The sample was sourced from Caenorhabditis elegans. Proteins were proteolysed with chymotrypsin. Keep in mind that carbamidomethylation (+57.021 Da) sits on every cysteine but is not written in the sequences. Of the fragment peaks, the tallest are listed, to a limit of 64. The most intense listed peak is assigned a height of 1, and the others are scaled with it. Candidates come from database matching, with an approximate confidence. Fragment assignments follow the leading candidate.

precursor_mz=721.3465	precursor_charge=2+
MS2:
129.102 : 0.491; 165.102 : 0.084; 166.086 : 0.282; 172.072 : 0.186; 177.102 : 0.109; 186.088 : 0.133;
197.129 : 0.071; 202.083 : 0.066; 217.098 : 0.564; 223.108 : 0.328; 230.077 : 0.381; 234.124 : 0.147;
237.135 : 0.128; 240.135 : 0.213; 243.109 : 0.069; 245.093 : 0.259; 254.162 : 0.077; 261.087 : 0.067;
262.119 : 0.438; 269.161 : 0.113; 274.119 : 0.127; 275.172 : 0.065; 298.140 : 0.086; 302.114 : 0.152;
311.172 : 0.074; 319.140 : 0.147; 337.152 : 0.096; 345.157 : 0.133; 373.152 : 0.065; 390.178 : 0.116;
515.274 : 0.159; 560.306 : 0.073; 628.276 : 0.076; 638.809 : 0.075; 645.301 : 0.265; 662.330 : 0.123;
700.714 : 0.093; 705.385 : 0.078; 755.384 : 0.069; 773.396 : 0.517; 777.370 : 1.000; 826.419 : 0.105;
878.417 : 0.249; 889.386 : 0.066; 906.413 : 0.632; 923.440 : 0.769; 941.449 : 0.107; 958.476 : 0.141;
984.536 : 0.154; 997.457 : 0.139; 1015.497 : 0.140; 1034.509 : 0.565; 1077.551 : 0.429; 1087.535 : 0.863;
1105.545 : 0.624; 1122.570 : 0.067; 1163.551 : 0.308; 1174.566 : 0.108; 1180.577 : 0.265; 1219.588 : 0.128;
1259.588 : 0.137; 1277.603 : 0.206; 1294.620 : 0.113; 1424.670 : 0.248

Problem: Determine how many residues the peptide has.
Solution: Its length is 12 residues.

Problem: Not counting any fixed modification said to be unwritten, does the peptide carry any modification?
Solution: Nope.

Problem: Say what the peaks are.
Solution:
mz,ion
166.086,y1
223.108,y2
337.152,y3
1180.577,y10
1294.620,y11
262.119,b2
515.274,b4
777.370,b6
906.413,b7
1034.509,b8
1105.545,b9
1219.588,b10
638.809,b11++
319.140,y3-H2O
390.178,y4-H2O
1163.551,y10-NH3
1277.603,y11-NH3
245.093,b2-NH3
889.386,b7-NH3
1087.535,b9-H2O
1259.588,b11-NH3
234.124,a2
878.417,a7
1077.551,a9
172.072,internal-NG
186.088,internal-AN
243.109,internal-ANG
254.162,internal-PR
645.301,internal-PRFDE
773.396,internal-PRFDEK

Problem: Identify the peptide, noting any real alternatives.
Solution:
- FNPRFDEKANGF (99%)

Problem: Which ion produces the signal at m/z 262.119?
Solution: The signal at m/z 262.119 corresponds to b2, namely the first 2 residues (FN), charge 1+.

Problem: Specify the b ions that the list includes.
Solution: b2, b4, b6, b7, b8, b9, b10 and b11.

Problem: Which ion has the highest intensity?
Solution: The ion b6 accounts for m/z 777.370: the first 6 residues (FNPRFD), charge 1+.